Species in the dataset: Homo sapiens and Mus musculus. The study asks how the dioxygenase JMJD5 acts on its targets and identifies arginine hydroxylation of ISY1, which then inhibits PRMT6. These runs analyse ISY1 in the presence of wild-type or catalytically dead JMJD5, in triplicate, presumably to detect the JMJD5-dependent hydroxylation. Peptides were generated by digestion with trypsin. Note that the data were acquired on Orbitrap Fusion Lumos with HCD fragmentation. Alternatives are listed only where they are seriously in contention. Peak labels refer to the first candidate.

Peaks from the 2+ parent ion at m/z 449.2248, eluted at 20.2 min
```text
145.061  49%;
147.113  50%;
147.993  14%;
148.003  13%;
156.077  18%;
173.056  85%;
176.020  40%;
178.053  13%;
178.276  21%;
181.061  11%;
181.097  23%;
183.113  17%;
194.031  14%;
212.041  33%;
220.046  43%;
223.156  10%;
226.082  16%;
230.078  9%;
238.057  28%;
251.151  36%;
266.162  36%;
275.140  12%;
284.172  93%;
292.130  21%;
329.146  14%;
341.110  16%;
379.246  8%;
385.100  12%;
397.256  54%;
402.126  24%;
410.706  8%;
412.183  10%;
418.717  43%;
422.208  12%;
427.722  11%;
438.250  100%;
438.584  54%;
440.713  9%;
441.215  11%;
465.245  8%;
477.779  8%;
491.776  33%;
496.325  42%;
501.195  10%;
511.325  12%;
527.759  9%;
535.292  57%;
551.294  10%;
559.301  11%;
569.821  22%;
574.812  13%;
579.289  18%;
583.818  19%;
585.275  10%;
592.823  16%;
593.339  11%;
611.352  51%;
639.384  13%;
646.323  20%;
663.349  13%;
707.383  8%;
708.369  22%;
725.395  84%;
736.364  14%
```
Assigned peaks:
mz,ion
145.061,a1
147.113,y1
173.056,b1
266.162,y2-18
284.172,y2
329.146,int. NDV
379.246,y3-18
385.100,b3-17
397.256,y3
402.126,b3
440.713,p-17(2+)
465.245,int. DVLH
496.325,y4
501.195,b4
593.339,y5-18
611.352,y5
707.383,y6-18
708.369,y6-17
725.395,y6
Possible identities:
1. [+43.0058]-ENDVLHK, probability 0.90
Mods: carbamylation on the N-terminus
Error: -0.2 ppm
Intensity explained: 41%
Protein: Tyrosine-protein phosphatase non-receptor type 13 (PTPN13, Q12923)